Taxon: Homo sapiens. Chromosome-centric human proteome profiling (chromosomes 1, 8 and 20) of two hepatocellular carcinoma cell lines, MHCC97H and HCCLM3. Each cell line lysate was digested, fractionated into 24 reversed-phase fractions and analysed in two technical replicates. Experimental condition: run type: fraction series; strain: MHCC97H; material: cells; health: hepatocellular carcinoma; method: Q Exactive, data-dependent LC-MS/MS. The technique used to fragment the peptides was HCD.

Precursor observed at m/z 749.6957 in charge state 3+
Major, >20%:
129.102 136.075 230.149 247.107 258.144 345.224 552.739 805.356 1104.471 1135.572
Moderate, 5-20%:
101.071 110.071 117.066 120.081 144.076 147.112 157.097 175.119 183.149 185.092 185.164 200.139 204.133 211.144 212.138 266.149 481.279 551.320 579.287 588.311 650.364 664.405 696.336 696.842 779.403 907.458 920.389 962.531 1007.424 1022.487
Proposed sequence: LPPATALGTASYPSDGC(cam)GADGLR - 99%
Mods: carbamidomethylation on C17
Chemical formula: C95H151N27O34S
Calculated monoisotopic mass: 2246.0637 Da
Error: +0.7 ppm
Bonds covered: 11 of 22
From protein: Nucleolar protein 4-like (NOL4L, Q96MY1)
Order taken from the database: L1-P2, P3-A6, G8-Y12, G16-C17, A19-D20, G21-L22
Assigned peaks:
- immonium Y, 136.075
- internal-PS-CO, 157.097
- y1, 175.119
- a2, 183.149
- internal-PS, 185.092
- b2, 211.144
- y5^2, 266.149
- y3, 345.224
- b6, 551.320
- y11^2, 552.739
- y6, 588.311
- b7, 664.405
- y8, 805.356
- y9, 920.389
- b11-H2O, 962.531
- y10, 1007.424
- y11, 1104.471